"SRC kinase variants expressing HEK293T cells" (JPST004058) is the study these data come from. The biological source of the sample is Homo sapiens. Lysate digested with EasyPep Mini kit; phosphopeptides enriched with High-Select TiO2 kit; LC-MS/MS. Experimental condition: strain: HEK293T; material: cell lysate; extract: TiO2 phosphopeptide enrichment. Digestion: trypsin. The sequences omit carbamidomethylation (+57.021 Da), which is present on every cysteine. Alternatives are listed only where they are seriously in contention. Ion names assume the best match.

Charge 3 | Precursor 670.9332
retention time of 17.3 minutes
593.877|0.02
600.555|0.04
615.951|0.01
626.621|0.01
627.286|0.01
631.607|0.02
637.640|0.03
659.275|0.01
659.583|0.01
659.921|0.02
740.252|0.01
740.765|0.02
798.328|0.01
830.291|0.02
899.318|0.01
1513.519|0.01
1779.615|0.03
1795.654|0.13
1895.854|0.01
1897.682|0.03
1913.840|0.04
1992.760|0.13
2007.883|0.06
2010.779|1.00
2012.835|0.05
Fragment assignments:
830.29: y11++
1897.68: y13+ +TH
740.25: b10++
1779.62: y12-NH3+
2010.78: p+
Ranked matches:
1. LTHFDHY(ph)NQY(ph)EQQK, probability 55%